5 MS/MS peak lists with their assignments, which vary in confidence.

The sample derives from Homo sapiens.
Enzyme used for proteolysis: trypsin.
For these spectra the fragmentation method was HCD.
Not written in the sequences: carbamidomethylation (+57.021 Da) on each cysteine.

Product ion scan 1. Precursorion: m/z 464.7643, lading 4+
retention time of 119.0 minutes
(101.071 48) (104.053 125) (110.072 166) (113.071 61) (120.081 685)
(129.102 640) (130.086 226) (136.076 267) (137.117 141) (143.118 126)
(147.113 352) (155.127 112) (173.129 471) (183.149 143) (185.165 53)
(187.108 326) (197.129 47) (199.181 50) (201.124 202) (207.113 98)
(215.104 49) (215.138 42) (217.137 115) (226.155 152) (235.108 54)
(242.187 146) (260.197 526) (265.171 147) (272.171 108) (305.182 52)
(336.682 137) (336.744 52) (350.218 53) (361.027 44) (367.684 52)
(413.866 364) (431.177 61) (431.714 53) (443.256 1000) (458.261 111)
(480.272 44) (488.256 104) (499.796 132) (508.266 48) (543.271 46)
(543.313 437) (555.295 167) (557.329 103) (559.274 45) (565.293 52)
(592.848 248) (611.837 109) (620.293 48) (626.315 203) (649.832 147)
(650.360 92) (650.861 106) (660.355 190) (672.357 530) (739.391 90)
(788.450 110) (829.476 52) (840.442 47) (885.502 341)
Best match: LKTDVDVSLPKVEGDLK, high
Formula: C82H142N20O28
Matched peaks: 129.102 [y_1-H2O+] | 130.086 [y_1-NH3+] | 147.113 [y_1+] | 173.129 [int(SL-CO)] | 187.108 [int(VS)] | 201.124 [int(SL)] | 215.104 [int(DV)] | 226.155 [int(PK)] | 242.187 [b_2+] | 260.197 [y_2+] | 336.682 [b_6++] | 431.177 [int(TDVD)] | 443.256 [y_8++] | 458.261 [b_4+] | 499.796 [y_9++] | 543.271 [y_5-H2O+] | 543.313 [y_10++] | 557.329 [b_5+] | 592.848 [y_11++] | 626.315 [int(PKVEGD)] | 650.360 [y_12++] | 650.861 [y_12++ 13C] | 660.355 [y_6+] | 672.357 [b_6+] | 788.450 [y_7+] | 840.442 [b_8-H2O+] | 885.502 [y_8+]

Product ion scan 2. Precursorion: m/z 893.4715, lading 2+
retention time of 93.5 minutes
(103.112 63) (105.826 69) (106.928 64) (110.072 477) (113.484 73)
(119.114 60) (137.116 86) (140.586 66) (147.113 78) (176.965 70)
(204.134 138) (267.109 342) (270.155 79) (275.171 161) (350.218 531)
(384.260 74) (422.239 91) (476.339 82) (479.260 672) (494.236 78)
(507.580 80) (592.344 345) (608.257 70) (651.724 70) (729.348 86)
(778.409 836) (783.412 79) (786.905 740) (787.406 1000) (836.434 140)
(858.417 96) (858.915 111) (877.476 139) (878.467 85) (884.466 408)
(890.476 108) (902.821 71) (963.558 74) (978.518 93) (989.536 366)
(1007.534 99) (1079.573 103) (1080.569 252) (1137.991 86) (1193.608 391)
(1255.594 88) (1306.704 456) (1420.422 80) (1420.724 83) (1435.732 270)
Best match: IVHELNTTVPTASFAGK picked at isotope +1, fairly high
Formula: C80H129N21O25
Matched peaks: 110.072 [Imm-H] | 147.113 [y_1+] | 204.134 [y_2+] | 267.109 [int(HE)] | 275.171 [y_3+] | 350.218 [b_3+] | 422.239 [y_4+] | 479.260 [b_4+] | 494.236 [int(HELN)] | 592.344 [b_5+] | 778.409 [y_8+] | 786.905 [y_15++] | 787.406 [y_15++ 13C] | 836.434 [y_16++] | 877.476 [y_9+] | 884.466 [prec-NH3++] | 890.476 [b_8-H2O+] | 978.518 [y_10+] | 989.536 [b_9-H2O+] | 1079.573 [y_11+] | 1080.569 [y_11+ 13C] | 1193.608 [y_12+] | 1306.704 [y_13+] | 1435.732 [y_14+]

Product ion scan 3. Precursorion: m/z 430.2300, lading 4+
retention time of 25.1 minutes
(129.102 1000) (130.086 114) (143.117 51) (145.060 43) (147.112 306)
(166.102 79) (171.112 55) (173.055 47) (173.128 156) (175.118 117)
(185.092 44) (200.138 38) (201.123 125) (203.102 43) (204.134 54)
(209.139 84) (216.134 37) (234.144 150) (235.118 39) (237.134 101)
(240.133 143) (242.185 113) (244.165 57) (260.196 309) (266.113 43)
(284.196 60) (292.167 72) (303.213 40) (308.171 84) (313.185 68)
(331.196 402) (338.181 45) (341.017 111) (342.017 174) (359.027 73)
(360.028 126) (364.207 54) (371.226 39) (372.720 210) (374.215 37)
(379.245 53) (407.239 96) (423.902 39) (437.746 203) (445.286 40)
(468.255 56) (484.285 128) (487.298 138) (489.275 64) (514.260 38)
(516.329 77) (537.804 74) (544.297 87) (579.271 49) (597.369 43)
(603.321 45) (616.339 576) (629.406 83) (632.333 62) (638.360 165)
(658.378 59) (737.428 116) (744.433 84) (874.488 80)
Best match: [+43.0058]-EKANGTTVHVGIHPSK, high
Formula: C73H120N24O24
Matched peaks: 129.102 [y_1-H2O+] | 130.086 [y_1-NH3+] | 145.060 [a_1+] | 147.112 [y_1+] | 166.102 [y_3++] | 173.055 [b_1+] | 216.134 [y_2-H2O+] | 234.144 [y_2+] | 292.167 [y_8+++] | 308.171 [int(GIH)] | 313.185 [y_3-H2O+] | 331.196 [y_3+] | 338.181 [int(TVH)] | 407.239 [int(HVGI)] | 437.746 [y_8++] | 468.255 [y_4+] | 537.804 [y_10++] | 638.360 [y_6+] | 737.428 [y_7+] | 874.488 [y_8+]

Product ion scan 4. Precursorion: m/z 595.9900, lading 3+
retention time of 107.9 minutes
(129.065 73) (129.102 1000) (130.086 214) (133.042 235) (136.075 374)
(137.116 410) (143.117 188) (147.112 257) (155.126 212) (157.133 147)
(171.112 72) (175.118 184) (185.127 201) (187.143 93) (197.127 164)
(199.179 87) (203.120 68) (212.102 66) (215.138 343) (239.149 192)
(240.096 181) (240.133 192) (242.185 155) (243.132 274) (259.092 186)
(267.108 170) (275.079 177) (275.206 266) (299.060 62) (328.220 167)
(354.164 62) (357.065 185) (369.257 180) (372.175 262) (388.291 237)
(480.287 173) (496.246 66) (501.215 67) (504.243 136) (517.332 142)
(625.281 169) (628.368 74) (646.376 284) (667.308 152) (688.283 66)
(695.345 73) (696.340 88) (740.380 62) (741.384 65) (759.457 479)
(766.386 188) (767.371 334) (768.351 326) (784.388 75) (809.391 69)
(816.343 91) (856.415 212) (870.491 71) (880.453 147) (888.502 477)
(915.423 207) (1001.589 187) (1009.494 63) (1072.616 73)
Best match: QKQQEAALELEELKK picked at isotope +1, low; alternatively QKQQ[+0.9840]EAALELEELKK, very low; alternatively QKQ[+0.9840]QEAALELEELKK, very low
Matched peaks (first sequence): 129.102 [y_1-H2O+] | 130.086 [y_1-NH3+] | 147.112 [y_1+] | 239.149 [b_2-H2O+] | 240.133 [b_2-NH3+] | 275.206 [y_2+] | 354.164 [int(ELE-H2O)] | 372.175 [int(ELE)] | 388.291 [y_3+] | 496.246 [b_4-NH3+] | 501.215 [int(ELEE)] | 517.332 [y_4+] | 628.368 [y_5-H2O+] | 646.376 [y_5+] | 695.345 [b_6-H2O+] | 759.457 [y_6+] | 766.386 [b_7-H2O+] | 767.371 [b_7-NH3+] | 784.388 [b_7+] | 870.491 [y_7-H2O+] | 880.453 [b_8-NH3+] | 888.502 [y_7+] | 1001.589 [y_8+] | 1009.494 [b_9-NH3+] | 1072.616 [y_9+]

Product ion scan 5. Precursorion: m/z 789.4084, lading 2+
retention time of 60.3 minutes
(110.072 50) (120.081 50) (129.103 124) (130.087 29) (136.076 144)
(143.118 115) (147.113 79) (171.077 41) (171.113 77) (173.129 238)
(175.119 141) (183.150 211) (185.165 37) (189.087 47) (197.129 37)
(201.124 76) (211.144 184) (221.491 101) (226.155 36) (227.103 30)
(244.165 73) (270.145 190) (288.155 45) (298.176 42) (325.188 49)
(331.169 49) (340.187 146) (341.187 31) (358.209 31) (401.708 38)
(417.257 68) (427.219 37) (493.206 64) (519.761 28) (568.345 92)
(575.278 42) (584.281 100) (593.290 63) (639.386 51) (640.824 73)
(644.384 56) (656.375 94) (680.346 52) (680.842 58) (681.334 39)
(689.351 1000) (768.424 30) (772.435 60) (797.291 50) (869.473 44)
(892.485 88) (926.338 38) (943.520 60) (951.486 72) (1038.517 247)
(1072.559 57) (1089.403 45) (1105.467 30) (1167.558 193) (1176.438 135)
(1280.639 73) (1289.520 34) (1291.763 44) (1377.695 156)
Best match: SIPLESCFNINKR, high
Formula: C68H112N20O21S
Matched peaks: 120.081 [Imm-F] | 173.129 [a_2+] | 175.119 [y_1+] | 183.150 [int(IP-CO)] | 201.124 [b_2+] | 211.144 [int(IP)] | 298.176 [b_3+] | 340.187 [int(PLE)] | 417.257 [y_3+] | 427.219 [int(PLES)] | 519.761 [y_8++] | 575.278 [y_9-H2O++] | 584.281 [y_9++] | 640.824 [y_10++] | 644.384 [y_5+] | 680.346 [y_11-H2O++] | 680.842 [y_11-NH3++] | 689.351 [y_11++] | 951.486 [y_7+] | 1038.517 [y_8+] | 1167.558 [y_9+] | 1280.639 [y_10+] | 1377.695 [y_11+]